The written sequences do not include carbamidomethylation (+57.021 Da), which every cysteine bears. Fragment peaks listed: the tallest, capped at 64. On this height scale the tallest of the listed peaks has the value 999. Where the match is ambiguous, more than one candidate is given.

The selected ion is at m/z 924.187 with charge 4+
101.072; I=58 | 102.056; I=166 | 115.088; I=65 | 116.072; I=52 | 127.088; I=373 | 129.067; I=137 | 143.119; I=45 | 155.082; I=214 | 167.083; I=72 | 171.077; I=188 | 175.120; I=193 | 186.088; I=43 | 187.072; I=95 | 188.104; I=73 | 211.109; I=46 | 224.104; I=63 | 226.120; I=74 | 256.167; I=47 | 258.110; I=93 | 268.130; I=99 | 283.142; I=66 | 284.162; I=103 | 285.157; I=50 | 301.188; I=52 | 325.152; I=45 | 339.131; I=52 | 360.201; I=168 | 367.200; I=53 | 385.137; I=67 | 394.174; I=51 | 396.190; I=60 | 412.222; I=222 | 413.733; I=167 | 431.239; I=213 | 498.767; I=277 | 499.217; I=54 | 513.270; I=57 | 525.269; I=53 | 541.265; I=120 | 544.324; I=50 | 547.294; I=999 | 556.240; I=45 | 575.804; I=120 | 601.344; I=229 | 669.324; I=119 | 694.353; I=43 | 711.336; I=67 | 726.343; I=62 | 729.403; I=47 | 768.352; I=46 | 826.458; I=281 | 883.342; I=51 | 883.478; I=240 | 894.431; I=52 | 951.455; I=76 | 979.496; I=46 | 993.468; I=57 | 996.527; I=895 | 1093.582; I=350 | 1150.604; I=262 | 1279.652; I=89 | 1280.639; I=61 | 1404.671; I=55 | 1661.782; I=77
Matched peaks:
175.120,y(1)+
360.201,y(3)+
431.239,y(4)+
544.324,y(5)+
601.344,y(6)+
729.403,y(7)+
826.458,y(8)+
413.733,y(8)++
883.478,y(9)+
996.527,y(10)+
498.767,y(10)++
1093.582,y(11)+
547.294,y(11)++
1150.604,y(12)+
575.804,y(12)++
1279.652,y(13)+
129.067,b(2)+
258.110,b(3)+
541.265,b(6)+
669.324,b(7)+
726.343,b(8)+
894.431,b(10)+
951.455,b(11)+
1661.782,b(18)+
979.496,y(10)-NH3+
101.072,a(2)+
513.270,a(6)+
127.088,internal GP-CO
155.082,internal GP
171.077,internal P(+15.99)G
186.088,internal QG
187.072,internal GE
211.109,internal PP(+15.99)
226.120,internal PQ
268.130,internal GPP(+15.99)
283.142,internal QGP
284.162,internal P(+15.99)GL
325.152,internal GPP(+15.99)G
385.137,internal PGDD
396.190,internal P(+15.99)GPQ
412.222,internal P(+15.99)GLQ
499.217,internal PSGAEG
525.269,internal PP(+15.99)GEK
102.056,imm(E)
1280.639,y(13)+ M+1
Possible identities:
1. AGEP(+15.99)GLQGPAGPP(+15.99)GEKGEPGDDGPSGAEGPP(+15.99)GPQGLAGQR: unlikely, 30%
2. AGEP(+15.99)GLQGPAGPPGEKGEP(+15.99)GDDGPSGAEGPP(+15.99)GPQGLAGQR: unlikely, 5%
3. other: likely, 65%
Neutral mass: 3692.719 Da

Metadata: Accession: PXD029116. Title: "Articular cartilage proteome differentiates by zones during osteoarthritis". Biological source: Homo sapiens. Experimental condition: material: articular cartilage; extract: superficial zone. Proteolysis was carried out with trypsin. MS/MS acquired on Q Exactive.